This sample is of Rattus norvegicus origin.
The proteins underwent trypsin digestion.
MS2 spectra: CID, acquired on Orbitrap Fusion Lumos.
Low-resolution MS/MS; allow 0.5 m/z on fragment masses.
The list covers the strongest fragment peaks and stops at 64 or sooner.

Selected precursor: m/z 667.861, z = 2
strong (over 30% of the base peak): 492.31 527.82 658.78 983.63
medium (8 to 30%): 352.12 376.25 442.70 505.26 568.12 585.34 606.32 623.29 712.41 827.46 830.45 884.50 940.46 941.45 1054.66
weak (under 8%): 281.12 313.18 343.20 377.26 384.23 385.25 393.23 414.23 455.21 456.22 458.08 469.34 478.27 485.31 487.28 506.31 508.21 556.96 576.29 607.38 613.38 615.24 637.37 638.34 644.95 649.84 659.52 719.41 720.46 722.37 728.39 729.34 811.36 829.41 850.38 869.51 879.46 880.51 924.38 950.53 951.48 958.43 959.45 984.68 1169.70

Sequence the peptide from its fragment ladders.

The uncharged mass of the precursor at m/z 667.861 (2+) is 1333.707 Da.

y series | from C-terminus | start H2O + H+ (19.018):
y2 281.12: +262.10 = maybe D + F, or D + M(+15.99), or M + M, or V + Y; order not shown
y3 352.12: +71.00 = A
y 508.21: +156.09 = maybe R, or G + V; order not shown
y 623.29: +115.08 = D
y 722.37: +99.08 = V
y 850.38: +128.01 = Q
Interval from the last y ion to the full peptide (MH+): 484.33 = maybe R + V, after taking off the terminal +229.16; order not shown

Take a proton (1.007) as the start and read the b series from the N-terminus:
b2 414.23: +413.22 = maybe A + L/I, or P + S, after taking off the terminal +229.16; order not shown
b3 485.31: +71.08 = A
b4 613.38: +128.07 = Q
b5 712.41: +99.03 = V
b6 827.46: +115.05 = D
b7 884.50: +57.04 = G
b8 983.63: +99.13 = V
b9 1054.66: +71.03 = A
b10 1169.70: +115.04 = D
The whole peptide (MH+ - H2O) lies 147.00 above the last b ion, matching F

Reading, N- to C-terminus: (413.22 Da)AQVDGVADF (unresolved stretches are given as masses).

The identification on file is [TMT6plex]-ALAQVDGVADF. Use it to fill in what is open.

[TMT6plex]-AL accounts for the 413.22 gap (calc. 413.284).
The whole peptide comes to 1333.708 Da, against 1333.707 measured.

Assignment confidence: secure, 99%
Explained peaks: 281.12 = y2 +DF, 352.12 = y3 +A, 508.21 = y5 +GV, 623.29 = y6 +D, 722.37 = y7 +V, 850.38 = y8 +Q, 414.23 = b2 +[TMT6plex]-AL, 485.31 = b3 +A, 613.38 = b4 +Q, 712.41 = b5 +V, 827.46 = b6 +D, 884.50 = b7 +G, 983.63 = b8 +V, 1054.66 = b9 +A, 1169.70 = b10 +D, 585.34 = a4, 658.78 = parent-18^2, 984.68 = b8 iso1